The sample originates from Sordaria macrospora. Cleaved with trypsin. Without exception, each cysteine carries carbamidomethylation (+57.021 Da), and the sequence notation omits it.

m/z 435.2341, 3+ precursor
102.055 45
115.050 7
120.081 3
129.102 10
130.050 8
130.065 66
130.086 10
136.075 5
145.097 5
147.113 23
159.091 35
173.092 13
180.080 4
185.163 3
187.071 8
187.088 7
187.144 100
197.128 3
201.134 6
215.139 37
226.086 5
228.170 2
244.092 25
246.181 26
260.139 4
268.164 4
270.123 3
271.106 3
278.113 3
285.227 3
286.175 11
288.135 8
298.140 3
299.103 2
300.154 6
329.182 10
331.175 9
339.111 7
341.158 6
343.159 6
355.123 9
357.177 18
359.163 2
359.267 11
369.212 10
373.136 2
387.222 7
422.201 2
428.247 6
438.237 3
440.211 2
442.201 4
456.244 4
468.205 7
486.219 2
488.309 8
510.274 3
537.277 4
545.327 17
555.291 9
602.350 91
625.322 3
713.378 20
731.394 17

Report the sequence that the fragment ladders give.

The neutral mass calculated from the precursor m/z 435.2341 and charge 3+ is 1302.680 Da.

y series, C-terminal residue first, counted from water plus a proton (19.018):
y1 147.113: +128.095 = K
y2 246.181: +99.068 = V
y3 359.267: +113.086 = L/I
y4 488.309: +129.042 = E
y5 545.327: +57.018 = G
y6 602.350: +57.023 = G
y7 731.394: +129.044 = E
What is left from the last y ion to MH+: 572.29 = residues left unassigned

The b-ion series, read from the N-terminus, with a start of 1.007 (one proton):
b2 215.139: +214.132 = possibly L/I + T
b3 286.175: +71.036 = A
b4 387.222: +101.047 = T

Joining the ladders at b 387.222 and y 731.394: 186.08 = W

From these steps alone: <214.132>ATWEGGELVK. Leu and Ile weigh the same, so both are written L.

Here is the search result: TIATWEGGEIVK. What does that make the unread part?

Gap 214.132 -> TI (214.132)
Calculated mass 1302.682 Da; observed 1302.680 Da.

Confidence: 0.99
Marked peaks:
147.113  y1
246.181  y2
359.267  y3
488.309  y4
545.327  y5
602.350  y6
731.394  y7
215.139  b2
286.175  b3
387.222  b4
129.102  y1-H2O
130.086  y1-NH3
228.170  y2-H2O
713.378  y7-H2O
197.128  b2-H2O
268.164  b3-H2O
369.212  b4-H2O
555.291  b5-H2O
187.144  a2
115.050  int GG
145.097  int AT-CO
173.092  int AT
187.071  int EG
244.092  int EGG
260.139  int TW-CO
270.123  int TW-H2O
288.135  int TW
300.154  int GEI
357.177  int GGEI
373.136  int EGGE
102.055  imm(E)
159.091  imm(W)